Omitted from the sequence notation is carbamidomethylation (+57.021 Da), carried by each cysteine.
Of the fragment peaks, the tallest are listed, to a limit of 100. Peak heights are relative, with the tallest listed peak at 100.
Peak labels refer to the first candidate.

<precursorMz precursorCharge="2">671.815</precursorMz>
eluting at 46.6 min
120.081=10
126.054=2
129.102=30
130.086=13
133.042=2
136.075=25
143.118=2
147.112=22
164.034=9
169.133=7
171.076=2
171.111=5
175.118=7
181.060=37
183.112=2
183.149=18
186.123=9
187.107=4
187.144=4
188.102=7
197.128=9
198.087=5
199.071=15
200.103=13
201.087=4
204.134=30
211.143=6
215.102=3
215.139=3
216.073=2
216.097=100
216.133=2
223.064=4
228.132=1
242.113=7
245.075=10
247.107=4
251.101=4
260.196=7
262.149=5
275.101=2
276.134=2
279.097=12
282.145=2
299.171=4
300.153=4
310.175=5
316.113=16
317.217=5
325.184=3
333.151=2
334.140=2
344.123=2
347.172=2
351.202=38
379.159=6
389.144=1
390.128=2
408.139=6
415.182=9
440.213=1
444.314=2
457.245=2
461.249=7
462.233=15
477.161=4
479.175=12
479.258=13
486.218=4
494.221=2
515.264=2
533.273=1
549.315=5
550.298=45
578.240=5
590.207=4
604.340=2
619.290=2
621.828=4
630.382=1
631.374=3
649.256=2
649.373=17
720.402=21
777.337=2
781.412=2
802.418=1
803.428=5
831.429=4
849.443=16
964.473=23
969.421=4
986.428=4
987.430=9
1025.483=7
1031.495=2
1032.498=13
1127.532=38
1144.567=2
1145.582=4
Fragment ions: y1 (147.112); y2 (204.134); y3 (351.202); y4 (479.258); y5 (550.298); y6^2 (325.184); y7 (720.402); y8 (849.443); y9 (964.473); y10 (1127.532); b2 (216.097); b3 (379.159); y1-18 (129.102); y1-17 (130.086); y2-18 (186.123); y2-17 (187.107); y4-18 (461.249); y4-17 (462.233); y5-17 (533.273); y8-18 (831.429); y11-18^2 (619.290); b2-18 (198.087); b2-17 (199.071); b4-17 (477.161); a2 (188.102); internal AV-28 (143.118); internal AV (171.111); internal AQ (200.103); internal EA (201.087); internal DE (245.075); internal YD-28 (251.101); internal QF (276.134); internal YD (279.097); internal EAV-18 (282.145); internal VAQ (299.171); internal EAV (300.153); internal DEA (316.113); internal AQF (347.172); internal YDE-18 (390.128); internal YDE (408.139); internal DEAV (415.182); internal YDEA (479.175); imm(F) (120.081); imm(Y) (136.075)
ID: SQYDEAVAQFGK, high, 99%
Modifications: none; Monoisotopic mass: 1341.6201 Da; Explained intensity: 69%; Cleavages seen: 10 of 11; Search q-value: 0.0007; Measured neutral mass: 1341.615 Da; Cleavage: one end was not made by the enzyme; Order not shown by the fragments: S1-Q2

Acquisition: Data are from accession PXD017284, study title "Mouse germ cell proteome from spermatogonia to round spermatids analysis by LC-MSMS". Source organism: Mus musculus. Lysis in urea/thiourea/SDS buffer, DTT reduction, IAM alkylation, trypsin digestion; high-pH reversed-phase fractionation into five fractions; Ultimate 3000 nanoLC with Q Exactive HF data-dependent MS/MS. The sample: material: male germ cells; time: round spermatids; fraction: fraction 1. For digestion, trypsin was used. Fragmentation: HCD; instrument: Q Exactive HF.